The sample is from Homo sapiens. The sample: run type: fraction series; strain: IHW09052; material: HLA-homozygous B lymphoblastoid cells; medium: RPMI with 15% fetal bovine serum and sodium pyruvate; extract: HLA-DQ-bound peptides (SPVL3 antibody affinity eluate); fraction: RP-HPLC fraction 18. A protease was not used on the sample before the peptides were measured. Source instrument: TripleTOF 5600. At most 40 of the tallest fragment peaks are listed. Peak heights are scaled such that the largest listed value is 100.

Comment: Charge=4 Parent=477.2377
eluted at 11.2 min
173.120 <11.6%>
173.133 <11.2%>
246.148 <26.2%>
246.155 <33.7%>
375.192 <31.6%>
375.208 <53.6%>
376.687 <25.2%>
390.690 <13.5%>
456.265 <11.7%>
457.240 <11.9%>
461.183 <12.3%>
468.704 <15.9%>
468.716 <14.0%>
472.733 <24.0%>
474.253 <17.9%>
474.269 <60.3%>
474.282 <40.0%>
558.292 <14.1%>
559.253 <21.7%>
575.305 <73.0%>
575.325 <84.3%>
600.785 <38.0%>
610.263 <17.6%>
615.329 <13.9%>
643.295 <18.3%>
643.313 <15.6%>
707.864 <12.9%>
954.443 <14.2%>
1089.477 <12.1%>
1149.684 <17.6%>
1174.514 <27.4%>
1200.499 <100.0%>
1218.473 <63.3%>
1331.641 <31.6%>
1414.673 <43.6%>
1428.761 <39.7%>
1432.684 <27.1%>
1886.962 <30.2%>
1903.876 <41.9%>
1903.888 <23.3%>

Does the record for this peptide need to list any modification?
No, there is none to report.

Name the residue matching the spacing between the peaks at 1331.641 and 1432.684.
The peaks are 101.043 apart, matching threonine (T) with residue mass 101.048.

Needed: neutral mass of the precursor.
With 1.00728 as the proton mass, (m/z − 1.00728) × 4 = 1904.922 Da.

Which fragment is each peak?
246.155 -> y2, 375.192 -> y3, 390.690 -> b6++, 456.265 -> y4-H2O, 457.240 -> y4-NH3, 468.716 -> b8-H2O++, 472.733 -> p-H2O++++, 474.269 -> y4, 558.292 -> y5-NH3, 559.253 -> b9++, 575.305 -> y5, 600.785 -> b10-H2O++, 643.313 -> b5, 954.443 -> b8, 1331.641 -> b11, 1414.673 -> b12-H2O, 1432.684 -> b12

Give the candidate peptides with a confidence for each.
LDREEHSSYTLTVEAR, 0.99

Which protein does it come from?
Desmoglein-2 (DSG2, Q14126), residues 227 to 242.